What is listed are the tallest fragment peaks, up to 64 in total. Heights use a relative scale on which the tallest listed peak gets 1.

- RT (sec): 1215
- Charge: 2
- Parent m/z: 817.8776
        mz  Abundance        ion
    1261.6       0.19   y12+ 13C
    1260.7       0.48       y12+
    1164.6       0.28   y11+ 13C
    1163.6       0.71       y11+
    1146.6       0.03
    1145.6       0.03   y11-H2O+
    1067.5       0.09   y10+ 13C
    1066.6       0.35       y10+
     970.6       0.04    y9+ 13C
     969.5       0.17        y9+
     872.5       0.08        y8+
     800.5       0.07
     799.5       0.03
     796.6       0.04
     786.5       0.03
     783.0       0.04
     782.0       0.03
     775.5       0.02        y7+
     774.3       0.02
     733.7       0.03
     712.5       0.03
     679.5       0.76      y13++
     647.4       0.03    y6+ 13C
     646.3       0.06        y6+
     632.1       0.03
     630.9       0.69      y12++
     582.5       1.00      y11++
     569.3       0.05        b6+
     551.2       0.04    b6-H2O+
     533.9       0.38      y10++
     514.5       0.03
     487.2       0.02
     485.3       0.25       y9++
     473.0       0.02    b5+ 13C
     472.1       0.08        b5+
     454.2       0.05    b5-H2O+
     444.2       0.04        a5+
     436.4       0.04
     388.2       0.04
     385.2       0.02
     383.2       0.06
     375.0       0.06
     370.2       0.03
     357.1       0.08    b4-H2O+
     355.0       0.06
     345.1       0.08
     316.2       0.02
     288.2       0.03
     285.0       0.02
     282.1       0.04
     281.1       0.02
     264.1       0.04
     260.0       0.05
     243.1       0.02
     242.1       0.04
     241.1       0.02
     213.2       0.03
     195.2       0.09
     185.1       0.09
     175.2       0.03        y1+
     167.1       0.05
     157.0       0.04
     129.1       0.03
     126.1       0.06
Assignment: SCSPPPPPPEPTSEGR (confidence 99%)
Modified residues: none
Chemical formula: C69H107N19O25S
Intensity explained: 80%
Protein match: Breast carcinoma-amplified sequence 1 homolog (Bcas1, Q80YN3)
Observed mass: 1633.741 Da
Order not shown by the fragments: S1-S3, P11-G15

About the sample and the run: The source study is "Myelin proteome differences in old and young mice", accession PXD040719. Source organism: Mus musculus. Sample details: strain: C57BL/6J; material: sciatic nerve myelin fraction (pooled nerves); extract: myelin isolated by sucrose gradient ultracentrifugation. Proteins were subjected to digestion with trypsin. MS/MS on Orbitrap Fusion Lumos, fragmentation by HCD. Fragment m/z values are accurate only to about 0.5.